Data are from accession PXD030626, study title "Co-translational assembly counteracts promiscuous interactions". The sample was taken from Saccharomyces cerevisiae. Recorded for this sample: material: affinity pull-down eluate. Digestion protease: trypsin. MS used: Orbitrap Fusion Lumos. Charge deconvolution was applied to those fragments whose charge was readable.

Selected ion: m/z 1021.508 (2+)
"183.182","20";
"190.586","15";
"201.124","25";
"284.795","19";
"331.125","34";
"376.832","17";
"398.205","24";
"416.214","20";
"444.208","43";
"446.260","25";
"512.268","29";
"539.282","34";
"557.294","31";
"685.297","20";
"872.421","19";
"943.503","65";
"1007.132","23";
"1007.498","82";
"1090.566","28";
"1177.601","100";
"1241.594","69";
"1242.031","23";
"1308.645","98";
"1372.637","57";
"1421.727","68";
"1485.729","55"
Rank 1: LSGADILMSFPLQM(ox)AFER (confidence 0.90)
Modifications: oxidation on M14 | Molecular formula: C91H144N22O27S2 | Share of listed intensity explained: 77% | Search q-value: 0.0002 | Source protein: Glutathione S-transferase 1 (GTT1, P40582) | Location: 179-196 | Taxon: Saccharomyces cerevisiae | Measured neutral mass: 2041.001 Da
Peak identities:
201.124 → b2
331.125 → SGAD internal
416.214 → a5
444.208 → b5
539.282 → b6-H2O
557.294 → b6
943.503 → y8-CH4SO
1007.498 → y8
1090.566 → y9-CH4SO
1177.601 → y10-CH4SO
1241.594 → y10
1308.645 → y11-CH4SO
1372.637 → y11
1421.727 → y12-CH4SO
1485.729 → y12